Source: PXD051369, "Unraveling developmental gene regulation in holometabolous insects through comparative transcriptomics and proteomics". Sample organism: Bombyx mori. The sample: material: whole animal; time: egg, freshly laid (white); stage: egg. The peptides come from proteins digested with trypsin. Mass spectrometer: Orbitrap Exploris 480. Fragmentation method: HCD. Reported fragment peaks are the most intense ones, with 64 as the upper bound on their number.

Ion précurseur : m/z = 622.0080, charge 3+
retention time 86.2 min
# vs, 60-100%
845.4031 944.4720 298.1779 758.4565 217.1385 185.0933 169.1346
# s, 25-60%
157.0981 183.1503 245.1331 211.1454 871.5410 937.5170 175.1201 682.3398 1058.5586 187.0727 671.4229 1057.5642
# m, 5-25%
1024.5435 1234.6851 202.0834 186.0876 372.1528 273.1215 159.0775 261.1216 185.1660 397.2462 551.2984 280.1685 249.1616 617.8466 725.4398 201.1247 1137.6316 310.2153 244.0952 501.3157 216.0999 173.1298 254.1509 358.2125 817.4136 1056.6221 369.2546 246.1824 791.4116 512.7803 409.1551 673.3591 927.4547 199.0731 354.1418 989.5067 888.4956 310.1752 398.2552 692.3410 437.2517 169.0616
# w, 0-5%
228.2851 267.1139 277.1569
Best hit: LMISGGAPLSPDTHLQVK
How sure: very high, 99%
Also possible: nothing close
Formula: C82H138N22O25S
Precursor mass error: +5.2 ppm
Order not fixed by the main ion series: L1-M2, I3-A7, P11-D12, T13-Q16, V17-K18
Peak annotations: a2 217.1385, b2 245.1331, y2 246.1824, y9 2+ 512.7803, y11 2+ 617.8466, y13-NH3 2+ 673.3591, y6 725.4398, y8 937.5170, y10 1137.6316, y11 1234.6851
Another precursor seems to contribute: DAGQISGLNVLR, 2+, precursor 621.85. Ions: y1 175.1201, b2 187.0727, b3 244.0952, b4 372.1528, y4 501.3157, y6 671.4229, y7 758.4565, y8 871.5410, y10 1056.6221